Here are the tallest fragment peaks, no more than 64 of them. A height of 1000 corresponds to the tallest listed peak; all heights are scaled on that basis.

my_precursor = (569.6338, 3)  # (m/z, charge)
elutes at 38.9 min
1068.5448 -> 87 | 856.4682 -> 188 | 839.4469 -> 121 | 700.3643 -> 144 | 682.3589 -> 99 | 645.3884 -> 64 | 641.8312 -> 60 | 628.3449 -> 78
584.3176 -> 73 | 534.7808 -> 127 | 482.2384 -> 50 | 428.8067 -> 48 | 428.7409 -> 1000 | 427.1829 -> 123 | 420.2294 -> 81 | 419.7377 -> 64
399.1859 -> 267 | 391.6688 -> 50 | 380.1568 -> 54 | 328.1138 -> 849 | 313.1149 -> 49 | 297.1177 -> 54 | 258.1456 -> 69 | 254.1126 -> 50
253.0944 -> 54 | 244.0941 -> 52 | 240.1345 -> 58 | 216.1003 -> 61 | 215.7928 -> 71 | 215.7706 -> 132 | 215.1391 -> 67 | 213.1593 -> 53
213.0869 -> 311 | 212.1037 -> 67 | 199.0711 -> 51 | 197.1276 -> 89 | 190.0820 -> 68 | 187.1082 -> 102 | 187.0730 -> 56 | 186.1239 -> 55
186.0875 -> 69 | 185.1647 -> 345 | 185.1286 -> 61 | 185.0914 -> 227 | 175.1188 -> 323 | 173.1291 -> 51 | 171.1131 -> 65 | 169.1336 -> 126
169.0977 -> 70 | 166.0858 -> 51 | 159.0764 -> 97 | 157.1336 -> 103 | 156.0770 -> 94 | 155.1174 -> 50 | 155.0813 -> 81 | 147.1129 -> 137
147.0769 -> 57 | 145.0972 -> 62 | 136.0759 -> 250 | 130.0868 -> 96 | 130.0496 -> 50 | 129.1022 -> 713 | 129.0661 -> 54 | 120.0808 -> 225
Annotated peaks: 175.1188 (y1), 645.3884 (y6), 856.4682 (y8), 428.7409 (y8(2+)), 1068.5448 (y10), 534.7808 (y10(2+)), 584.3176 (y11(2+)), 641.8312 (y12(2+)), 213.1593 (b2), 628.3449 (y6-NH3), 839.4469 (y8-NH3), 419.7377 (y8-H2O(2+)), 420.2294 (y8-NH3(2+)), 185.1647 (a2), 240.1345 (internal-SAV-H2O), 258.1456 (internal-SAV), 328.1138 (internal-PDD), 427.1829 (internal-PDDV)
Suggested sequence: VIPDDVPDPNGSAVRR
ID confidence: 0.90
Alternatives: none
Mods: none | Molecular formula: C72H119N23O25 | Monoisotopic mass: 1705.8747 Da | Precursor error: +2.8 ppm | Explained intensity: 43% | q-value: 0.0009 | Order taken from the database: V1-I2, P3-D4, P7-D8, P9-N10, G11-R15

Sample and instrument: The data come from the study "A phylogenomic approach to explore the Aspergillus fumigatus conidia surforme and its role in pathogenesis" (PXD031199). The sample: material: conidial surface peptides (trypsin shaving); medium: potato dextrose agar. Proteins were subjected to digestion with trypsin. Data acquired on Q Exactive HF.